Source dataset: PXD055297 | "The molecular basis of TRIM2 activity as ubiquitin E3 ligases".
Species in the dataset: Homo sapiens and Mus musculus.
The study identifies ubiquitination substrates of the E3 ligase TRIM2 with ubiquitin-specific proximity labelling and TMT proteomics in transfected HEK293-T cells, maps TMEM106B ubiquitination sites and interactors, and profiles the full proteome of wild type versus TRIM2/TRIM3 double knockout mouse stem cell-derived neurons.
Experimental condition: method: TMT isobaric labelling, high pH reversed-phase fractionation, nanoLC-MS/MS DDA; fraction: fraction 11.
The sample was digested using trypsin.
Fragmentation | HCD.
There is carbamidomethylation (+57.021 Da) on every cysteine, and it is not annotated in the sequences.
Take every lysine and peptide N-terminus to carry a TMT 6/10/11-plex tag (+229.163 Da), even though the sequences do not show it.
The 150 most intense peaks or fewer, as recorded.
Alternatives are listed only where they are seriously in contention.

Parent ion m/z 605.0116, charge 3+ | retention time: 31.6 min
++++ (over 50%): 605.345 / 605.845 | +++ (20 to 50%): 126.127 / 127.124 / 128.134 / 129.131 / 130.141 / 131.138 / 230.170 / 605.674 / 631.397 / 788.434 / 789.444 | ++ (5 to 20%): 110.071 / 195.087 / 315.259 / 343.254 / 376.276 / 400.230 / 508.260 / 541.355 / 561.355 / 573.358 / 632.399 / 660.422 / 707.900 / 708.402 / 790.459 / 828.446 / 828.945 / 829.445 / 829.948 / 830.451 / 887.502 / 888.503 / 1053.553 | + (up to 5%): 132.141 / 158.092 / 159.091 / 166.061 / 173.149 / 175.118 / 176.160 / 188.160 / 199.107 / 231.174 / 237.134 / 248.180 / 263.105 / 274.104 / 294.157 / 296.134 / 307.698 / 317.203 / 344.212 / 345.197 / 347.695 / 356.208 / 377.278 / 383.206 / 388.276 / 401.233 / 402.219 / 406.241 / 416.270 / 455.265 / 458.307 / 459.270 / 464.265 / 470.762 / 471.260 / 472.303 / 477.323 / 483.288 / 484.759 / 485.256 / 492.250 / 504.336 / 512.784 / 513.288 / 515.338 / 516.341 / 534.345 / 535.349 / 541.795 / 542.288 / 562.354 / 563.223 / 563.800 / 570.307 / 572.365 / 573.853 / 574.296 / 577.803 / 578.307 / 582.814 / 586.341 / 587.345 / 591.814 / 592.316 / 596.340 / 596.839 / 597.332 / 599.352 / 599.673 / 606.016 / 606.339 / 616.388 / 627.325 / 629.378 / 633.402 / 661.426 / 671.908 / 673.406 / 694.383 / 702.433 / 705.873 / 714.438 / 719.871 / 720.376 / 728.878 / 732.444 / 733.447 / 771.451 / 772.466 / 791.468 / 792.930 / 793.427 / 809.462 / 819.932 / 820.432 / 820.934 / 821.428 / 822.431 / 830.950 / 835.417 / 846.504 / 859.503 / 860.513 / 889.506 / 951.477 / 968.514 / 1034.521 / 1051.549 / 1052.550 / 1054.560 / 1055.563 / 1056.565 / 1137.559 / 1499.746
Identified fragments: 110.071 [imm(H)] | 126.127 [reporter ion] | 127.124 [reporter ion] | 128.134 [reporter ion] | 129.131 [reporter ion] | 130.141 [reporter ion] | 131.138 [reporter ion] | 132.141 [reporter ion 13C] | 230.170 [whole tag] | 231.174 [whole tag 13C] | 274.104 [internal TGD] | 294.157 [internal VHG] | 296.134 [internal HGT] | 317.203 [b1] | 376.276 [y1] | 377.278 [y1 13C] | 388.276 [a2] | 416.270 [b2] | 477.323 [y2] | 512.784 [b8++] | 513.288 [b8++ 13C] | 515.338 [b3] | 516.341 [b3 13C] | 534.345 [y3] | 535.349 [y3 13C] | 582.814 [b10-H2O++] | 591.814 [b10++] | 592.316 [b10++ 13C] | 616.388 [b4] | 631.397 [y4] | 632.399 [y4 13C] | 633.402 [y4 13C2] | 673.406 [b5] | 714.438 [y5-H2O] | 732.444 [y5] | 733.447 [y5 13C] | 771.451 [y6-H2O] | 788.434 [b6] | 859.503 [a7] | 860.513 [a7 13C] | 887.502 [b7] | 888.503 [b7 13C] | 889.506 [b7 13C2]
Possible peptides:
  SVVTGDVHGTPGTK [99%]
Modifications: only the fixed ones
Formula: C73[13C]8H135N19[15N]2O25
Matched intensity: 39%
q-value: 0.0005
Neutral mass: 1812.013 Da